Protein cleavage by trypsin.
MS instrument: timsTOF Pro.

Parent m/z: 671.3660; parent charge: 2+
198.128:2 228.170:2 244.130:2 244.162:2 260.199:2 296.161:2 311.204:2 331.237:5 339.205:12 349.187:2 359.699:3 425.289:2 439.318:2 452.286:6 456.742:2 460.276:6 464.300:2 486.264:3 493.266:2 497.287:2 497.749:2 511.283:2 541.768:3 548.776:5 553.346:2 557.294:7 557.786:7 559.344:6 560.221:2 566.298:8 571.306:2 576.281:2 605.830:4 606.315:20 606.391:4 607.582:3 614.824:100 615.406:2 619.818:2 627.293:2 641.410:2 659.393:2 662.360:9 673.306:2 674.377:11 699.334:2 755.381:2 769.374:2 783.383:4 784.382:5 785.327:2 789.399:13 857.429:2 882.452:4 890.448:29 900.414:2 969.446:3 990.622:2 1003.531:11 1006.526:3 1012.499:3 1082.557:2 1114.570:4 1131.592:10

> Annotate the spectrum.
  260.199 y2+
  311.204 a3+
  331.237 y3+
  339.205 b3+
  452.286 b4+
  460.276 y4+
  493.266 y9-H2O++
  557.294 y10-H2O++
  557.786 y10-NH3++
  559.344 y5+
  566.298 y10++
  605.830 y11-H2O++
  606.315 y11-NH3++
  614.824 y11++
  662.360 precursor-H2O++
  674.377 y6+
  783.383 b7+
  789.399 y7+
  882.452 b8+
  890.448 y8+
  1003.531 y9+
  1114.570 y10-NH3+
  1131.592 y10+

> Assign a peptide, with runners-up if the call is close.
LPQLTDDVEAIK (prob. 99%)

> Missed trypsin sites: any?
Zero.

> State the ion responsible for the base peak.
The ion at m/z 614.824 is y11++, corresponding to the last 11 residues (PQLTDDVEAIK), charge 2+.

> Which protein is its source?
GMP synthase (glutamine-hydrolyzing) (guaA2, A0AA37NP72), residues 93 to 104 (not unique: other genes encoding it, 1).

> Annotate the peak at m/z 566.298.
The ion y10++ accounts for m/z 566.298: the last 10 residues (QLTDDVEAIK), charge 2+.